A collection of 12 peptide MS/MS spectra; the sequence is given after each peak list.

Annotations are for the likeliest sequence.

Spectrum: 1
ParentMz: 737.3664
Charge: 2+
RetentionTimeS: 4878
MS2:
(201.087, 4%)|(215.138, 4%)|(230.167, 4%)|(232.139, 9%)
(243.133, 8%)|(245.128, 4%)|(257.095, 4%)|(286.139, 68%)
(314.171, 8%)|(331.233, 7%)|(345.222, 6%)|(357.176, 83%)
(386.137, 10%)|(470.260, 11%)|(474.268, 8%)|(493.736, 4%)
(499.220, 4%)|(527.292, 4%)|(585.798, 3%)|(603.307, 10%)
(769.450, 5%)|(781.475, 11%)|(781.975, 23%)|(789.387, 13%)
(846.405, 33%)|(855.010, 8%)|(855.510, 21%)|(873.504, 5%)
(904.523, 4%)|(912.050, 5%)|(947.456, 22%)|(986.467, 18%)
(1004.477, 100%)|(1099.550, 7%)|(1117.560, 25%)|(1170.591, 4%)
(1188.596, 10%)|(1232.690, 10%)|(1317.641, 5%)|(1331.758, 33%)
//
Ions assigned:
- 201.087: int. EA
- 215.138: int. EL-CO
- 232.139: y2
- 243.133: int. EL
- 286.139: b2
- 314.171: int. EAL
- 345.222: y3
- 357.176: b3
- 470.260: b4
- 474.268: y4
- 493.736: y9-H2O^2
- 585.798: y11-H2O^2
- 603.307: y5
- 789.387: y6
- 846.405: y7
- 947.456: y8
- 986.467: y9-H2O
- 1004.477: y9
- 1099.550: y10-H2O
- 1117.560: y10
- 1170.591: y11-H2O
- 1188.596: y11
- 1317.641: y12
Peptide call: [+43.0058]-LEALGTGWEELGR [99%]
Organism: Homo sapiens

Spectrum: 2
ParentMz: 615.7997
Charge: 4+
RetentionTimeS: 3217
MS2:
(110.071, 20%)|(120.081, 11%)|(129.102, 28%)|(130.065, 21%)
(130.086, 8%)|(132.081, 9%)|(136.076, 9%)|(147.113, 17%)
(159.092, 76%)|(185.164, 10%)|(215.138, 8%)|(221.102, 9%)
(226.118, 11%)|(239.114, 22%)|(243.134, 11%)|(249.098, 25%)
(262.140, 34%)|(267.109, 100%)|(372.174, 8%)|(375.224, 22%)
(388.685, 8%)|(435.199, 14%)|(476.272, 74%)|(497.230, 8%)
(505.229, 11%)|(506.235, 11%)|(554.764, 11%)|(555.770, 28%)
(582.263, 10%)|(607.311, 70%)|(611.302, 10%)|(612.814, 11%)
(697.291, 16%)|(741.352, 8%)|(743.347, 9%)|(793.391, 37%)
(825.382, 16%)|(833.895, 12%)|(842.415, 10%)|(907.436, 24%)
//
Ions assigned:
- 110.071: immonium H
- 120.081: immonium F
- 129.102: y1-H2O
- 130.086: y1-NH3
- 147.113: y1
- 159.092: immonium W
- 215.138: int. TL
- 239.114: a2
- 243.134: int. IE
- 249.098: b2-H2O
- 262.140: y2
- 267.109: b2
- 372.174: int. IEE
- 375.224: y3
- 388.685: y6-NH3^2
- 435.199: b4
- 476.272: y4
- 497.230: b8-H2O^2
- 506.235: b8^2
- 555.770: b9^2
- 582.263: b5
- 607.311: y5
- 697.291: b6
- 741.352: b12^2
- 793.391: y6
- 825.382: b7
- 833.895: b14^2
- 907.436: y7
Peptide call: HEPAFDKWVIEEANWMTLDK selected as M+1 [90%]
Organism: Homo sapiens

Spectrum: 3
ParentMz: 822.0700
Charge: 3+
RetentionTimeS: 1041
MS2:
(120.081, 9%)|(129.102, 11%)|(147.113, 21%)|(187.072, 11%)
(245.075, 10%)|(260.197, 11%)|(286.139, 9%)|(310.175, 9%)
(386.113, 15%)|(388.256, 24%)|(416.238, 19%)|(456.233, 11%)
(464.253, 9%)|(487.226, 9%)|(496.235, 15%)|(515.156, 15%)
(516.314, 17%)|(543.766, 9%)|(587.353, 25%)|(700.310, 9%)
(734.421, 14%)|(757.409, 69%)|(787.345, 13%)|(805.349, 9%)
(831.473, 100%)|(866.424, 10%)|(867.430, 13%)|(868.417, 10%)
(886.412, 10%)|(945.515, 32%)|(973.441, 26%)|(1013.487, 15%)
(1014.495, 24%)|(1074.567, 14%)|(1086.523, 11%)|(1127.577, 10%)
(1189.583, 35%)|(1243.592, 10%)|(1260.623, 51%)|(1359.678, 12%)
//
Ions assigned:
- 120.081: immonium F
- 129.102: y1-H2O
- 147.113: y1
- 187.072: int. AD
- 245.075: int. DE
- 260.197: y2
- 286.139: int. VAD
- 388.256: y4
- 416.238: y8^2
- 516.314: y5
- 587.353: y6
- 700.310: b8-H2O
- 734.421: y7
- 787.345: b9-H2O
- 805.349: b9
- 831.473: y8
- 886.412: b10-H2O
- 945.515: y9
- 973.441: b11-H2O
- 1074.567: y10
- 1086.523: b12-H2O
- 1189.583: y11
- 1243.592: y12-NH3
- 1260.623: y12
- 1359.678: y13
Peptide call: VSNGAGTMSVSLVADENPFAQGALK selected as M+1 [90%]
Organism: Homo sapiens

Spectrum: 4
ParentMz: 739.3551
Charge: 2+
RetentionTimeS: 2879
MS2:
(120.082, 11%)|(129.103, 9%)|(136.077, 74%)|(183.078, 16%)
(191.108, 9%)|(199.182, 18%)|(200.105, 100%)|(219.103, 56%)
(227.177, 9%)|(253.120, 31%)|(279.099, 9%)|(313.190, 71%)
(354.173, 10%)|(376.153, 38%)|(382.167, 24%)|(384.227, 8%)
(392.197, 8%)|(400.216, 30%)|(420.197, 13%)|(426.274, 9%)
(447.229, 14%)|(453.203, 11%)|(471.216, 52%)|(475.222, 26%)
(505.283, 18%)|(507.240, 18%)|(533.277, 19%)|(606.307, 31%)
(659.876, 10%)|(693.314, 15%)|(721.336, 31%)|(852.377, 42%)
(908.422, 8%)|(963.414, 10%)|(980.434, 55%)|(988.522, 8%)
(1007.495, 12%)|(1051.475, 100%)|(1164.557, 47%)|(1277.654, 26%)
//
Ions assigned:
- 183.078: b2-NH3
- 199.182: int. LL-CO
- 200.105: b2
- 227.177: int. LL
- 313.190: b3
- 426.274: b4
- 507.240: y5
- 606.307: y6
- 721.336: y7
- 852.377: y8
- 963.414: y9-NH3
- 980.434: y9
- 1051.475: y10
- 1164.557: y11
- 1277.654: y12
Peptide call: AQLLAQMDVSMGGR selected as M+1 [90%]
Organism: Homo sapiens

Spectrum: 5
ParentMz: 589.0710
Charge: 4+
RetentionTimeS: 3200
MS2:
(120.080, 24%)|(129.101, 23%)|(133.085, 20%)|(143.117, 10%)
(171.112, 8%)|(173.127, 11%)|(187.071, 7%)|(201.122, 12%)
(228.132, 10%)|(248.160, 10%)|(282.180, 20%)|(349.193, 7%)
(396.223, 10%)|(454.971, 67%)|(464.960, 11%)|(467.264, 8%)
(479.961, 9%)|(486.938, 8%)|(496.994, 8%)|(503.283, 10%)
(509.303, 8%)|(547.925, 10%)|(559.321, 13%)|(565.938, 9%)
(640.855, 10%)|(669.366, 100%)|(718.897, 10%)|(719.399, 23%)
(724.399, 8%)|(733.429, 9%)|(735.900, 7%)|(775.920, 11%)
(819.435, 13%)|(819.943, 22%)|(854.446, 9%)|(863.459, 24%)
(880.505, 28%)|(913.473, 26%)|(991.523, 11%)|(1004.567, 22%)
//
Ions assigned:
- 129.101: y1-H2O
- 143.117: int. VA-CO
- 171.112: int. VA
- 173.127: a2
- 201.122: b2
- 228.132: int. QV
- 248.160: y2
- 282.180: b3-H2O
- 467.264: y8^2
- 509.303: b6-H2O
- 559.321: y10^2
- 640.855: y11^2
- 669.366: y12^2
- 718.897: y13^2
- 719.399: y13^2 isotope
- 775.920: y14^2
- 819.435: y15^2
- 819.943: y15^2 isotope
- 854.446: y16-NH3^2
- 913.473: y17^2
- 991.523: y19^2
- 1004.567: y9
Peptide call: ISVAGVTSSNVGYLAHAIHQVTK selected as M+1 [90%]
Organism: Homo sapiens

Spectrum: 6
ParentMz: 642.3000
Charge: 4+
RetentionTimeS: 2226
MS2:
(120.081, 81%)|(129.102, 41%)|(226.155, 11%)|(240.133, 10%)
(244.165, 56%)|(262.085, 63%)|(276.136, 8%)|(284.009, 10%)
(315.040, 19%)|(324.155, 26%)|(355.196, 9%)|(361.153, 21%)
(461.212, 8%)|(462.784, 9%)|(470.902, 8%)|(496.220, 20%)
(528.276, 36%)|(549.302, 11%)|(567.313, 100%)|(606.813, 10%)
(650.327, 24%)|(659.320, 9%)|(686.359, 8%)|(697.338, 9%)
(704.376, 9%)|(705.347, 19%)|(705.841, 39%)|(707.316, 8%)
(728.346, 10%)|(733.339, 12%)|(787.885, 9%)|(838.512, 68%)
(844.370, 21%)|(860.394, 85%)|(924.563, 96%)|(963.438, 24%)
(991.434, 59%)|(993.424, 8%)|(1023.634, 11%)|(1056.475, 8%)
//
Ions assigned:
- 120.081: immonium F
- 129.102: y1-H2O
- 226.155: y2-H2O
- 244.165: y2
- 324.155: int. PPE
- 355.196: y3-H2O
- 461.212: int. HPPE
- 496.220: b8^2
- 528.276: b4
- 549.302: y5-H2O
- 567.313: y5
- 606.813: y11^2
- 650.327: y12^2
- 659.320: b5
- 686.359: y6-H2O
- 704.376: y6
- 705.841: y13-H2O^2
- 728.346: b6-H2O
- 860.394: b7
- 963.438: a8
- 991.434: b8
Peptide call: RLEEMSNMFQ[+0.9840]SSGVQHHPPEPK [85%]; other [15%]
Organism: Homo sapiens

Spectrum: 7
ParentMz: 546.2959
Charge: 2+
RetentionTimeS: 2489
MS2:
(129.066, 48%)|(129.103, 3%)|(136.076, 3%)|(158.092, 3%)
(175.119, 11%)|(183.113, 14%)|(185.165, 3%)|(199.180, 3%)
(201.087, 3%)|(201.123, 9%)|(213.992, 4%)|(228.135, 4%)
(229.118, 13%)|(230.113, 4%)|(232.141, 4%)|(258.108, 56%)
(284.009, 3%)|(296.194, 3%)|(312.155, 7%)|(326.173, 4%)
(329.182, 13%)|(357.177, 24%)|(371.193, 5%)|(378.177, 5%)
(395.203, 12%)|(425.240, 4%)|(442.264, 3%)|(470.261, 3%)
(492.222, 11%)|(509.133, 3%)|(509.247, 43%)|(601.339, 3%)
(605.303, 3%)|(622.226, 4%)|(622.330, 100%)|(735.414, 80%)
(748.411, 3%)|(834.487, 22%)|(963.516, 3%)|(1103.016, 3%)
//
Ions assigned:
- 129.066: b2
- 136.076: immonium Y
- 158.092: y1-NH3
- 175.119: y1
- 201.087: int. AE
- 201.123: int. EV-CO
- 228.135: int. LN
- 229.118: int. EV
- 230.113: a3
- 232.141: y2
- 258.108: b3
- 329.182: a4
- 357.177: b4
- 378.177: y3-NH3
- 395.203: y3
- 442.264: a5
- 470.261: b5
- 492.222: y4-NH3
- 509.247: y4
- 605.303: y5-NH3
- 622.330: y5
- 735.414: y6
- 834.487: y7
Peptide call: GAEVILNYGR [99%]
Organism: Homo sapiens

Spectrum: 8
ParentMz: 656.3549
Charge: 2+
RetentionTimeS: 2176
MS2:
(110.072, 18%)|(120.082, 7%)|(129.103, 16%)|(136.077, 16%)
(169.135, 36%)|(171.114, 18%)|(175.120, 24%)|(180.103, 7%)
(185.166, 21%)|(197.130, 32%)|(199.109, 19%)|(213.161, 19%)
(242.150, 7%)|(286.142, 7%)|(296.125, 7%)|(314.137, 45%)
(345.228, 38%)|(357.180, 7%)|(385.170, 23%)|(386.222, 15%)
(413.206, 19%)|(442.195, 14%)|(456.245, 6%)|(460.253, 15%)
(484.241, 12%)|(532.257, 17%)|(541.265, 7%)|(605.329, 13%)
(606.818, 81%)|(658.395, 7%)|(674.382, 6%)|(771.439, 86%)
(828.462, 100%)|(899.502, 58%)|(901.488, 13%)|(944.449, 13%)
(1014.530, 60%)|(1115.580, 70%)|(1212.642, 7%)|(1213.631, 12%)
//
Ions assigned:
- 169.135: a2
- 171.114: int. VA
- 175.120: y1
- 197.130: b2
- 199.109: int. PT
- 286.142: int. DVA
- 296.125: int. PTD-H2O
- 314.137: int. PTD
- 345.228: y3
- 386.222: y7^2
- 413.206: b4
- 442.195: int. PTDAG
- 456.245: a5
- 460.253: y4
- 484.241: b5
- 541.265: b6
- 606.818: y12^2
- 674.382: y6
- 771.439: y7
- 828.462: y8
- 899.502: y9
- 1014.530: y10
- 1115.580: y11
- 1212.642: y12
Peptide call: VPTDAGPTLDVAR [99%]
Organism: Homo sapiens

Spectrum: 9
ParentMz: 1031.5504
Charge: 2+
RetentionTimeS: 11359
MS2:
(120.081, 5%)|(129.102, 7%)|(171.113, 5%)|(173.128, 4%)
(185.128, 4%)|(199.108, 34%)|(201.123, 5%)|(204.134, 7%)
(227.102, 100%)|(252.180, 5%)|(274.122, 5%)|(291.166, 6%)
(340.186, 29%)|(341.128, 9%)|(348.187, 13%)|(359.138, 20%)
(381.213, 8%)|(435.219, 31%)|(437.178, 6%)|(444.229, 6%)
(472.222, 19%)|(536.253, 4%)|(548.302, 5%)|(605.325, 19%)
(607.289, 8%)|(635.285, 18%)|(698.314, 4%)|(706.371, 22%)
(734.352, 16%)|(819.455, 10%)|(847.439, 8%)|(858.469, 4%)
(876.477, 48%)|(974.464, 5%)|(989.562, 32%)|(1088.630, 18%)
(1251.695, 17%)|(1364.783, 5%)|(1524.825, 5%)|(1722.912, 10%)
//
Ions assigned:
- 129.102: y1-H2O
- 171.113: int. IG
- 173.128: int. IS-CO
- 199.108: a2
- 201.123: int. IS
- 204.134: y2
- 227.102: b2
- 274.122: int. C[+57.0215]L
- 291.166: y3
- 340.186: b3
- 341.128: int. PTC[+57.0215]-H2O
- 348.187: y4
- 359.138: int. PTC[+57.0215]
- 435.219: y5
- 472.222: int. LPTC[+57.0215]
- 536.253: int. C[+57.0215]LYV
- 548.302: y6
- 605.325: y7
- 635.285: int. PTC[+57.0215]LY
- 698.314: b6
- 706.371: y8
- 734.352: int. PTC[+57.0215]LYV
- 819.455: y9
- 858.469: y10-H2O
- 876.477: y10
- 974.464: b8
- 989.562: y11
- 1088.630: y12
- 1251.695: y13
- 1364.783: y14
- 1722.912: y17
Peptide call: PELPTC[+57.0215]LYVIGLTGISGSGK [99%]
Organism: Homo sapiens

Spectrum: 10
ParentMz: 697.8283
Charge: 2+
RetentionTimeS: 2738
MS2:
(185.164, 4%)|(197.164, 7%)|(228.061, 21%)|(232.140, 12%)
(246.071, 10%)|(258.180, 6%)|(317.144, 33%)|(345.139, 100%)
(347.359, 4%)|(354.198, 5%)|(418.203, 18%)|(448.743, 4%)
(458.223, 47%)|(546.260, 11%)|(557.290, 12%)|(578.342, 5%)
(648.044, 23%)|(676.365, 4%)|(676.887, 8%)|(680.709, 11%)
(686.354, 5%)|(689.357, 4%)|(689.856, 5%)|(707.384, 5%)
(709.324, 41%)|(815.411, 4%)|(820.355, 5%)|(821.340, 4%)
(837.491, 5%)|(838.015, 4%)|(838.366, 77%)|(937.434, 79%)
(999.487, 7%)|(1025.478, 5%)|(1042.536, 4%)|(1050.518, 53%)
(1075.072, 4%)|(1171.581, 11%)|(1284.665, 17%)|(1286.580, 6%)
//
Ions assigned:
- 228.061: b2-H2O
- 232.140: y2
- 246.071: b2
- 317.144: a3
- 345.139: b3
- 418.203: y4
- 458.223: b4
- 546.260: y5
- 557.290: b5
- 709.324: y6
- 820.355: y7-H2O
- 821.340: y7-NH3
- 838.366: y7
- 937.434: y8
- 1050.518: y9
Peptide call: [+43.0058]-SDVLVEYQGEGR [99%]
Organism: Homo sapiens

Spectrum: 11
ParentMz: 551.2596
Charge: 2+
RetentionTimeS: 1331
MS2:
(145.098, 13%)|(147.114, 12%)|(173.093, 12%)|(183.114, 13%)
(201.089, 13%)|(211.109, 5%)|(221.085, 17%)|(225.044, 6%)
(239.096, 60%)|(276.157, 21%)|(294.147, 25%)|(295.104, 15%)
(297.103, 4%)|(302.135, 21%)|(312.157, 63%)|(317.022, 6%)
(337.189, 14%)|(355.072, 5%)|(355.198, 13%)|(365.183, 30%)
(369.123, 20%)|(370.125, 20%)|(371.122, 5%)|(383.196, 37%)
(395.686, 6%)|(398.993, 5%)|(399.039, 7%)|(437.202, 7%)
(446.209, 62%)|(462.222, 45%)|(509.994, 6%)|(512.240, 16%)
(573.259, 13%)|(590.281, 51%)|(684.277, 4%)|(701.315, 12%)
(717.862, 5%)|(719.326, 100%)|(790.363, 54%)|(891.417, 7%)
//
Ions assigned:
- 145.098: int. TA-CO
- 147.114: y1
- 173.093: int. TA
- 183.114: a2
- 201.089: int. AE
- 211.109: b2
- 276.157: y2
- 294.147: b3-H2O
- 302.135: int. TAE
- 312.157: b3
- 355.198: a4
- 365.183: b4-H2O
- 383.196: b4
- 395.686: y7^2
- 437.202: y8-H2O^2
- 446.209: y8^2
- 462.222: y4
- 512.240: b5
- 573.259: y5-NH3
- 590.281: y5
- 701.315: y6-H2O
- 719.326: y6
- 790.363: y7
- 891.417: y8
Peptide call: [-17.0265]-QVTAEQGEEK [99%]
Organism: Homo sapiens

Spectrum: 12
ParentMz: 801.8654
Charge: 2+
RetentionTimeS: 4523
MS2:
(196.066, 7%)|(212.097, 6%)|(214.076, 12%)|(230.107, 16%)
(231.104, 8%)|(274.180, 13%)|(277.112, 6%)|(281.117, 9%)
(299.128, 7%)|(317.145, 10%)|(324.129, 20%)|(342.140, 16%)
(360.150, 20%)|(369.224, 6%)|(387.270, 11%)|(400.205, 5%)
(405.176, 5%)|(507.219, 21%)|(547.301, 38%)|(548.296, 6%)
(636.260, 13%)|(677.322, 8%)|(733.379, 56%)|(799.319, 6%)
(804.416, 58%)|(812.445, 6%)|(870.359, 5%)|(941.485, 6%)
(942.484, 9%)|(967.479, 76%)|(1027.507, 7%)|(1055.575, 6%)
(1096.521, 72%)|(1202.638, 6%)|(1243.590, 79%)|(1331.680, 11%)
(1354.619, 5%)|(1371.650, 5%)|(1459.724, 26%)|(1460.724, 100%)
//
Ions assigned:
- 342.140: b3-H2O
- 360.150: b3
- 387.270: y3
- 405.176: int. QFE
- 507.219: b4
- 547.301: y4
- 636.260: b5
- 677.322: y10-H2O^2
- 733.379: y5
- 799.319: b6
- 804.416: y6
- 870.359: b7
- 967.479: y7
- 1096.521: y8
- 1243.590: y9
- 1354.619: y10-NH3
- 1371.650: y10
Peptide call: [+43.0058]-STQFEYAWC[+57.0215]LVR [99%]
Organism: Homo sapiens

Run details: Source organism: Homo sapiens. Peptides were generated by digestion with trypsin. Ion dissociation was performed by HCD.